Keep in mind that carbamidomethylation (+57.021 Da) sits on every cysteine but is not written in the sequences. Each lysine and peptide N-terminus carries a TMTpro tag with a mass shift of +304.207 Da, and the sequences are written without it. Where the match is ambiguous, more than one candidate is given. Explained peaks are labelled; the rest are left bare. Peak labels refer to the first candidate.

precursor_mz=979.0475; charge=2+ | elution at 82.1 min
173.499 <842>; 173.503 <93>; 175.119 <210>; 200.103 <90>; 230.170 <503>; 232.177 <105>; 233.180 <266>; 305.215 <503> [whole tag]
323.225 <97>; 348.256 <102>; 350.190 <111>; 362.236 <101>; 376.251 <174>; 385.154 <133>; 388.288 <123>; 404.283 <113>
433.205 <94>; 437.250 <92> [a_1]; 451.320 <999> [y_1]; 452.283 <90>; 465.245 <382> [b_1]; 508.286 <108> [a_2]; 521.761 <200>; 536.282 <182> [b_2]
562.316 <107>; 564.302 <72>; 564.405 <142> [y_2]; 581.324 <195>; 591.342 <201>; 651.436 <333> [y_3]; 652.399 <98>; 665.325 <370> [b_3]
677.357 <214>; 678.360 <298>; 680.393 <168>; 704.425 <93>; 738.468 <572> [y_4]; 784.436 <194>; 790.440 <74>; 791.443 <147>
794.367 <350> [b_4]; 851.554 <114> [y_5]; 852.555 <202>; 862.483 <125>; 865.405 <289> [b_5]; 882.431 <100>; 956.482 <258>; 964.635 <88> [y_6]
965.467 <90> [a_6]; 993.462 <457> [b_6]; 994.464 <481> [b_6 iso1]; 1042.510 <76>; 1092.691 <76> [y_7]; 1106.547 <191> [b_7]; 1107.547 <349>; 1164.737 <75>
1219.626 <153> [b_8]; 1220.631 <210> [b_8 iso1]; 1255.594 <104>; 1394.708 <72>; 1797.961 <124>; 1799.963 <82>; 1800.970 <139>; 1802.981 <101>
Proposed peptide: CAEEAQLISSLK
Probability: 99%
Modifications: only the fixed ones
Chemical formula: C72[13C]14H147N17[15N]4O27S
Mass error: -2.2 ppm
Bonds covered: 11 of 11
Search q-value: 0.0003
Protein match: Epidermal growth factor receptor pathway substrate 15 (Eps15, A0A8I5YC99)
Observed mass: 1956.080 Da
Order not shown by the fragments: none

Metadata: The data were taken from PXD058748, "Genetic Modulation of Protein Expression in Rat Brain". The biological material was derived from Rattus norvegicus. Sample details: material: whole brain. Cleavage enzyme: trypsin. The mass spectrometer used was Orbitrap Fusion, with HCD as the fragmentation method.